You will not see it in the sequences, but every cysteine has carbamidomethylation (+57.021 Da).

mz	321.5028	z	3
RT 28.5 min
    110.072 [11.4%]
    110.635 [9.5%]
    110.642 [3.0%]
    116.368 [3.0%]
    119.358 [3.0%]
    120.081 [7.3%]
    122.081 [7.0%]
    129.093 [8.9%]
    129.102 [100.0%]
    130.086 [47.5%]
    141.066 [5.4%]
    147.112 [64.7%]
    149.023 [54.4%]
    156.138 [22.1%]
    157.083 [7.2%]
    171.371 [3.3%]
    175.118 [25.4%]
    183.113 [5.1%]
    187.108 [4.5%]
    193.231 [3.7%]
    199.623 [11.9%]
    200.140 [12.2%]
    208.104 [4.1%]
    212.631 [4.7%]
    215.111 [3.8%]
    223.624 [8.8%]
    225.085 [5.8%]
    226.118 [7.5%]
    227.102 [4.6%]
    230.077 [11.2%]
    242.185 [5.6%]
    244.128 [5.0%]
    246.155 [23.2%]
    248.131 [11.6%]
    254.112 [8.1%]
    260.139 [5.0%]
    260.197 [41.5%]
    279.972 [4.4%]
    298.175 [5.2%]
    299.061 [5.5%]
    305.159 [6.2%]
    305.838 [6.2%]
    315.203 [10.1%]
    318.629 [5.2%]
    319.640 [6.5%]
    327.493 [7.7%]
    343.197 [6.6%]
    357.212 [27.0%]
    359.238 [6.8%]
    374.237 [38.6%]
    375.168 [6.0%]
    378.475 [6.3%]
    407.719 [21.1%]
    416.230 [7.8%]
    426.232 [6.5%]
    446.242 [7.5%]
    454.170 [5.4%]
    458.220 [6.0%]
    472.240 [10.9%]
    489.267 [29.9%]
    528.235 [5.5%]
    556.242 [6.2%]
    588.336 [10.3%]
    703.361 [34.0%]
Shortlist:
1. MKDVDNLK: high, 99%
PTMs: none | Chemical formula: C40H71N11O14S | Theoretical neutral mass: 961.4903 Da | Error: -3.8 ppm | Backbone bonds with an ion: 7 of 7 | From protein: UBX domain-containing protein 2A (UBXN2A, P68543) | Position in protein: 1-8
Interpreted peaks: 129.102: y1-H2O, 130.086: y1-NH3, 147.112: y1, 242.185: y2-H2O, 260.139: b2, 260.197: y2, 343.197: internal KDV, 357.212: y3-NH3, 374.237: y3, 375.168: b3, 407.719: y7-NH3++, 416.230: y7++, 458.220: internal KDVD, 472.240: y4-NH3, 489.267: y4, 588.336: y5, 703.361: y6

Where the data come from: In terms of species, the sample is from Homo sapiens. Enzyme: trypsin. Fragmentation by HCD.